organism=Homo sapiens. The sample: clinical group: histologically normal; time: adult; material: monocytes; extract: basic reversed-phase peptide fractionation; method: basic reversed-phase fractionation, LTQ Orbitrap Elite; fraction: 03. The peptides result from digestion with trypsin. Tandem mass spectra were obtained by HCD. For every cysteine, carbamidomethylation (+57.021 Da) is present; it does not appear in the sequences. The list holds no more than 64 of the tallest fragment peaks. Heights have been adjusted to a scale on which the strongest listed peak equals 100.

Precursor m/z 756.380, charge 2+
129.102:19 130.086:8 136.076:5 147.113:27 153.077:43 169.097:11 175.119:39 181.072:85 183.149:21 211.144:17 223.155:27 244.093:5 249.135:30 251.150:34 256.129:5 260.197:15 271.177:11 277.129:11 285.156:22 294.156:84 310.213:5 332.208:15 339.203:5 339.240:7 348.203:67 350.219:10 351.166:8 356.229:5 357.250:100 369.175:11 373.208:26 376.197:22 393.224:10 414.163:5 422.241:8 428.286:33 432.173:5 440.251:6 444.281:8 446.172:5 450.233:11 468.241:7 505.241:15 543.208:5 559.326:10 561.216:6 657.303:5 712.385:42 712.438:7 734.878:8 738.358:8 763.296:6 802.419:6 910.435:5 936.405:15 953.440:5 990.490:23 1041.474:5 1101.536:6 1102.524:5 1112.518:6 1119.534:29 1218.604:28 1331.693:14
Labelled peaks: y1-18 (129.10) | y1-17 (130.09) | y1 (147.11) | a1 (153.08) | int. AP (169.10) | b1 (181.07) | int. PL-28 (183.15) | int. PL (211.14) | int. NE (244.09) | y2 (260.20) | b2 (294.16) | y3-18 (339.24) | y3 (357.25) | b3 (393.22) | y4 (428.29) | int. ESTN (432.17) | int. NEMA (446.17) | y5 (559.33) | y7 (802.42) | b8-17 (936.41) | b8 (953.44) | y9 (990.49) | y10 (1119.53) | y11 (1218.60) | y12 (1331.69)
ID: (+43.01)-HLVESTNEMAPLK
Assignment confidence: 0.99
Modifications: carbamylation on the N-terminus; Share of listed intensity explained: 54%; Bond coverage: 10 of 12; Neutral mass: 1510.745 Da